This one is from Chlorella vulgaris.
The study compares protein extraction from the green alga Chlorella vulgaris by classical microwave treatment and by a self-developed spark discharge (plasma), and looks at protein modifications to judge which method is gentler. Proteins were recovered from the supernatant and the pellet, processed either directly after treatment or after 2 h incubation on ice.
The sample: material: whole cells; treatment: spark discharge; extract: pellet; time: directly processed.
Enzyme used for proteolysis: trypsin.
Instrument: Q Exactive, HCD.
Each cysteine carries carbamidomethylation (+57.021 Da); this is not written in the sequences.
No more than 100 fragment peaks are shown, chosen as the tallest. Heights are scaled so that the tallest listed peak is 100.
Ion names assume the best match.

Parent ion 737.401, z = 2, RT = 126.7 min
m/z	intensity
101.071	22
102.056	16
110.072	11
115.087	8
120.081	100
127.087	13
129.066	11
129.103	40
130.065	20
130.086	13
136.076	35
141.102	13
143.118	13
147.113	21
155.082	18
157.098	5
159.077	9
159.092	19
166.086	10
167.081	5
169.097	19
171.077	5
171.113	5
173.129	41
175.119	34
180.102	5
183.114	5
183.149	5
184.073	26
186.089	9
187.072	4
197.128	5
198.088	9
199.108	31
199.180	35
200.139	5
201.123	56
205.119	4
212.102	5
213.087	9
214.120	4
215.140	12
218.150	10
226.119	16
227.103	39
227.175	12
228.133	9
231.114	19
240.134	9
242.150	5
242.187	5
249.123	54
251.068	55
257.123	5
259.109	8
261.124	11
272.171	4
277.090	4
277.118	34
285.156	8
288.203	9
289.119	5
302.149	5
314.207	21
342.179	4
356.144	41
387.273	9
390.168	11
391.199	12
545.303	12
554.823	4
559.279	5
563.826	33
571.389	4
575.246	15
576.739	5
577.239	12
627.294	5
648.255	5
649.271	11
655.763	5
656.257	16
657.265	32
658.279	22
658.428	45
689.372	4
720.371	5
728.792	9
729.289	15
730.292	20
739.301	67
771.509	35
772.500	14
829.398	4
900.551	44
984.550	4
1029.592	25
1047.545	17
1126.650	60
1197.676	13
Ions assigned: 102.056 -> a1, 120.081 -> imm. F, 175.119 -> y1, 249.123 -> a2, 259.109 -> b2-H2O, 277.118 -> b2, 288.203 -> y2, 356.144 -> int. PEE, 387.273 -> y3, 554.823 -> y10-H2O^2+, 563.826 -> y10^2+, 571.389 -> y5, 627.294 -> int. PEEISA, 658.428 -> y6, 771.509 -> y7, 900.551 -> y8, 1029.592 -> y9, 1126.650 -> y10, 1197.676 -> y11
Assignment: EFAPEEISAIVLR, 99%
Modified residues: none | Chemical formula: C67H108N16O21 | Theoretical neutral mass: 1472.7875 Da | Share of listed intensity explained: 33% | Protein match: Uncharacterized protein (D9Q98_000331, A0A9D4TXZ2) | Residues: 153-165 | Stretches of unproven order: E1-F2, A9-I10